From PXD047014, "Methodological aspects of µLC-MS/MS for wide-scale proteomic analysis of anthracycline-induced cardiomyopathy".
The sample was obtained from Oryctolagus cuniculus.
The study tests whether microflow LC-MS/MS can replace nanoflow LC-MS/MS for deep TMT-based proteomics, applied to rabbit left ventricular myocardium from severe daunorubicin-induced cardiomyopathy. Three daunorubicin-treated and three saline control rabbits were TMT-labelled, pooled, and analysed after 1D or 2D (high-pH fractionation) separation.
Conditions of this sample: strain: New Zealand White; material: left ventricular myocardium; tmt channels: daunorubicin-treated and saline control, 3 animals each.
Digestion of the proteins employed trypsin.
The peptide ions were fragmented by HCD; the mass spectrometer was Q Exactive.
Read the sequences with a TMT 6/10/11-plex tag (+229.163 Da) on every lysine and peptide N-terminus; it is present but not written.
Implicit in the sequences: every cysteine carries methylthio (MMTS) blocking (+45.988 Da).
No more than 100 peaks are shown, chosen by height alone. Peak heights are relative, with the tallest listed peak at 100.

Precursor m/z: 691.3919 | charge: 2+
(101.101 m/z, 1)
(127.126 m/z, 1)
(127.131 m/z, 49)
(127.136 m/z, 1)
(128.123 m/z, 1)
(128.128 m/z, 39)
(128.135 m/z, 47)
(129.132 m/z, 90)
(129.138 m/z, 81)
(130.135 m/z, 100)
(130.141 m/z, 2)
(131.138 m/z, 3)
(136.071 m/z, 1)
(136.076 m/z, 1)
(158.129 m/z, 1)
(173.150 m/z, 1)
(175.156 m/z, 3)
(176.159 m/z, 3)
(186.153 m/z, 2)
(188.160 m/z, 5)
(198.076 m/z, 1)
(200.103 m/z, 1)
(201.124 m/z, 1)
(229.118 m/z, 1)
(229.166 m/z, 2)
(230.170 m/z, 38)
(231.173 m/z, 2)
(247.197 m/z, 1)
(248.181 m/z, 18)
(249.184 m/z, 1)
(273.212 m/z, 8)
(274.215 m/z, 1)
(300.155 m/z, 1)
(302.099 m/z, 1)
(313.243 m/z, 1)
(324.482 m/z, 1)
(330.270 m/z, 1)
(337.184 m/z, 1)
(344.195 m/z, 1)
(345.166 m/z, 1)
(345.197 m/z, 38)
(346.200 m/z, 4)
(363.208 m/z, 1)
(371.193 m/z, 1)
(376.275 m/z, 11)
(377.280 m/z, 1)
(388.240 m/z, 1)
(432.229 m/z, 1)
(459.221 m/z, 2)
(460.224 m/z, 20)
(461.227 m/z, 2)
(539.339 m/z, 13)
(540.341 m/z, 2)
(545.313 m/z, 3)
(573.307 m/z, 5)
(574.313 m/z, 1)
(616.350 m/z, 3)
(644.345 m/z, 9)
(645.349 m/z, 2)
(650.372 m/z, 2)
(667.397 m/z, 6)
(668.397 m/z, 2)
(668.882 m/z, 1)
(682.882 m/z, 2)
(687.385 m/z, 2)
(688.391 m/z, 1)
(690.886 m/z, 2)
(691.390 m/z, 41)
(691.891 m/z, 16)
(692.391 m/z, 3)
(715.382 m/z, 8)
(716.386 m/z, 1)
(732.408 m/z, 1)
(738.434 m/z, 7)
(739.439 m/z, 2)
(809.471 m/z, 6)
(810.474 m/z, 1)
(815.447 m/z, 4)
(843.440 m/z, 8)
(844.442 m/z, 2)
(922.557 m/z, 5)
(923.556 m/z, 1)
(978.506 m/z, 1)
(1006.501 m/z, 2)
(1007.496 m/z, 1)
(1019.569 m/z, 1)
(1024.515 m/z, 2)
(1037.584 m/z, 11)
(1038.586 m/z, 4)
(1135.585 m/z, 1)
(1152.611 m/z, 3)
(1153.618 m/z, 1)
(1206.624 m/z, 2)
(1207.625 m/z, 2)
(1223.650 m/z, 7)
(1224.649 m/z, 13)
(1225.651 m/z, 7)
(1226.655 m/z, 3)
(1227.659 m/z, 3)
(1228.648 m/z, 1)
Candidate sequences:
* N[Deamidated]DIAAQYK, probability 0.99
Modified residues: deamidation on N1
Precursor mass error: +2.7 ppm
Share of listed intensity explained: 87%
Cleavages seen: 7 of 7
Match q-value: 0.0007
Protein match: Myoglobin (MB, P02170)
Residues: 141-148
Organism: Oryctolagus cuniculus
Measured neutral mass: 1380.769 Da
Residues whose order the peaks leave open: none
Marked peaks: 376.275 [y1], 539.339 [y2], 667.397 [y3], 738.434 [y4], 809.471 [y5], 922.557 [y6], 1037.584 [y7], 345.197 [b1], 460.224 [b2], 573.307 [b3], 644.345 [b4], 715.382 [b5], 843.440 [b6], 1006.501 [b7], 650.372 [y3-NH3], 1019.569 [y7-H2O], 432.229 [a2], 545.313 [a3], 616.350 [a4], 687.385 [a5], 815.447 [a6], 978.506 [a7], 682.882 [parent-NH3 2+], 691.390 [parent 2+], 200.103 [int(AQ)], 201.124 [int(DI-CO)], 229.118 [int(DI)], 300.155 [int(DIA)], 371.193 [int(DIAA)], 136.076 [imm(Y)], 230.170 [tag ion], 127.126 [reporter], 127.131 [reporter], 127.136 [reporter], 128.123 [reporter], 128.128 [reporter], 128.135 [reporter], 129.132 [reporter], 129.138 [reporter], 130.135 [reporter], 130.141 [reporter], 131.138 [reporter], 231.173 [tag ion isotope], 346.200 [b1 isotope], 377.280 [y1 isotope], 461.227 [b2 isotope], 540.341 [y2 isotope], 574.313 [b3 isotope], 645.349 [b4 isotope], 668.397 [y3 isotope], 688.391 [a5 isotope], 691.891 [parent 2+ isotope], 692.391 [parent 2+ 2nd isotope], 716.386 [b5 isotope], 739.439 [y4 isotope], 810.474 [y5 isotope], 844.442 [b6 isotope], 923.556 [y6 isotope], 1007.496 [b7 isotope], 1038.586 [y7 isotope]